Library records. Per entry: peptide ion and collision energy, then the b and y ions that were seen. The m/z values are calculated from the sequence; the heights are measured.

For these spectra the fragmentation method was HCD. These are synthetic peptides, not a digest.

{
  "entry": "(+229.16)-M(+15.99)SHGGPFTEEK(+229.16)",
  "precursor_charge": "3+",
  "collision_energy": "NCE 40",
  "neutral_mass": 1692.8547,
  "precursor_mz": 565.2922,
  "mz_values": [358.173,376.276,735.409,505.318,634.361,329.663,301.152,882.477,715.339,464.238,490.269,377.206,601.297,406.700,979.530,658.318,480.234,1093.573],
  "intensity_values": [100,82,80,78,64,57,40,27,24,11,11,9,9,8,7,6,5,5],
  "label": ["b5 2+","y1","y4","y2","y3","b4 2+","b3 2+","y5","b5","b2","y6 2+","b1","b3","b6 2+","y6","b4","b7 2+","y8"]
}

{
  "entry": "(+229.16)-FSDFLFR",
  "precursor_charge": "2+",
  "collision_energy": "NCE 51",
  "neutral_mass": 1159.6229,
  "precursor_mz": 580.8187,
  "mz_values": [579.298,175.119,582.340,377.239,464.271,726.366,322.187,435.271],
  "intensity_values": [100,35,14,12,11,6,5,3],
  "label": ["b3","y1","y4","b1","b2","b4","y2","y3"]
}

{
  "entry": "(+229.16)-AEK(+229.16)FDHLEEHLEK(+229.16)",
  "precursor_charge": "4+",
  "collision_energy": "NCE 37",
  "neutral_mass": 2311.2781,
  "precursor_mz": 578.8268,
  "mz_values": [525.305,505.318,593.835,618.402,779.419,714.898,376.276,378.234,650.377,565.635,519.949,476.934,396.226,755.461,632.348,442.756,884.504,563.819,1013.547,1049.603,433.920,603.330,301.207,394.258,430.250,646.344,847.949,467.792,507.277,1126.631],
  "intensity_values": [100,79,66,66,51,44,35,24,22,19,18,17,15,12,8,6,6,5,5,5,4,4,3,3,3,3,3,2,2,2],
  "label": ["b5 2+","y2","b6 2+","y3","b9 2+","b8 2+","y1","y4 2+","b7 2+","b10 3+","b9 3+","b8 3+","b6 3+","y4","y8 2+","y5 2+","y5","y7 2+","y6","b5","b7 3+","b11 3+","b1","b3 2+","b2","b12 3+","b10 2+","b4 2+","y6 2+","y7"]
}

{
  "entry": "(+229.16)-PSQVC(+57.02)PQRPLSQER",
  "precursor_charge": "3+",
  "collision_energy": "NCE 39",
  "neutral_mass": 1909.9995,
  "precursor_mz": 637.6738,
  "mz_values": [175.119,729.389,542.314,641.382,868.951,801.413,591.816,365.198,632.336,414.255,519.252,555.804,740.401,804.430,635.820,749.383,792.899,685.354,696.885,304.162,1026.524,432.220,443.249],
  "intensity_values": [100,68,64,55,36,30,27,20,20,11,11,11,11,11,9,9,9,7,7,5,5,2,2],
  "label": ["y1","y6","b3","b4","b13 2+","b5","b8 2+","y6 2+","y5","b2","y4","y9 2+","b11 2+","b12 2+","y10 2+","y12 2+","y13 2+","y11 2+","b10 2+","y2","b7","y3","y7 2+"]
}

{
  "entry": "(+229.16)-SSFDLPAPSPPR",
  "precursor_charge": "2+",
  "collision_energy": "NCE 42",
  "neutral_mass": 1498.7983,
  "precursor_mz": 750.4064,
  "mz_values": [666.330,834.483,779.414,369.224,721.399,175.119,317.202,404.234,553.309,947.504,551.303,272.172,876.466,456.257,624.346,949.510,1096.579,1183.611,1325.694,1131.588],
  "intensity_values": [100,54,32,31,23,22,22,19,14,11,8,7,6,3,3,3,2,2,2,1],
  "label": ["b4","y8","b5","y3","y7","y1","b1","b2","y5","b7","b3","y2","b6","y4","y6","y9","y10","y11","b11","b9"]
}

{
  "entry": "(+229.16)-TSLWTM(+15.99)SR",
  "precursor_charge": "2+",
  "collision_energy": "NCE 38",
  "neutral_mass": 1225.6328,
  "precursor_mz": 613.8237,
  "mz_values": [531.334,175.119,717.413,818.461,331.218,418.250,262.151,696.313,896.429,965.496,510.234],
  "intensity_values": [100,87,70,50,46,41,37,7,7,7,4],
  "label": ["b3","y1","b4","b5","b1","b2","y2","y5","y7","b6","y4"]
}

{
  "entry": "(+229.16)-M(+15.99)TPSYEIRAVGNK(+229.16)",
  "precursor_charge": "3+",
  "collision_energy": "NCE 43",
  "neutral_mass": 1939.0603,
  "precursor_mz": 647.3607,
  "mz_values": [547.340,493.819,731.914,376.276,717.446,646.409,490.319,377.206,662.338,478.253,782.438,1563.869,639.872,437.277,683.388,558.340,954.444,1462.822,825.401],
  "intensity_values": [100,87,86,55,45,40,23,17,11,9,8,8,7,6,5,4,4,4,3],
  "label": ["y3","y7 2+","y11 2+","y1","y5","y4","y2","b1","b4","b2","y12 2+","y12","y9 2+","y6 2+","y10 2+","y8 2+","b6","y11","b5"]
}